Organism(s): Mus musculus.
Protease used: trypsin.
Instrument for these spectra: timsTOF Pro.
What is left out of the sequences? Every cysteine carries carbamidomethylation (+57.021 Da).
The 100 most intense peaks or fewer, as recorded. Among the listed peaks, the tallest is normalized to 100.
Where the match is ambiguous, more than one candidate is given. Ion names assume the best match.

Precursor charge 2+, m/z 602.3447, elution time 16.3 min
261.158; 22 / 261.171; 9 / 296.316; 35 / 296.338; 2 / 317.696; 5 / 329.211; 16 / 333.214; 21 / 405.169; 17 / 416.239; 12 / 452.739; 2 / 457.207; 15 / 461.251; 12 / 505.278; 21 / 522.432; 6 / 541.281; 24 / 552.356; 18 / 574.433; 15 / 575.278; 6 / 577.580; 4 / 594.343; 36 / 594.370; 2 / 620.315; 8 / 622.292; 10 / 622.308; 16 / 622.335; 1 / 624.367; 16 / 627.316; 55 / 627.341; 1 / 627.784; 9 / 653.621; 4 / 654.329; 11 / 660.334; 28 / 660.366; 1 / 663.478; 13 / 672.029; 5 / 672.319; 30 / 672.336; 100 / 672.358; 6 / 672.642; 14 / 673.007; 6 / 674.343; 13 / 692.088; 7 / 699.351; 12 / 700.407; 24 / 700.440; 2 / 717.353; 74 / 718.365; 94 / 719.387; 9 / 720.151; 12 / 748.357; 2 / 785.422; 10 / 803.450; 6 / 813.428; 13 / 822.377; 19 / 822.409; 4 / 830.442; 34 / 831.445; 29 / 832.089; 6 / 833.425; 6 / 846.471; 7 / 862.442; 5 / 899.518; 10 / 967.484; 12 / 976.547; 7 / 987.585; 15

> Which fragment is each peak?
505.278 y4; 717.353 y6; 261.158 b2; 830.442 b7; 699.351 y6-H2O; 831.445 b7 iso1

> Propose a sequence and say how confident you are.
FLILPDMLKN
Conf.: 98%

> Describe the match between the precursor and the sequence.
Theoretical m/z 602.3439; mass error +1.3 ppm.

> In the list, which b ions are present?
b2 and b7.

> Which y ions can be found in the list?
y4 and y6.

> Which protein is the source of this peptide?
Small nuclear ribonucleoprotein Sm D3 (Snrpd3, P62320), residues 70 to 79.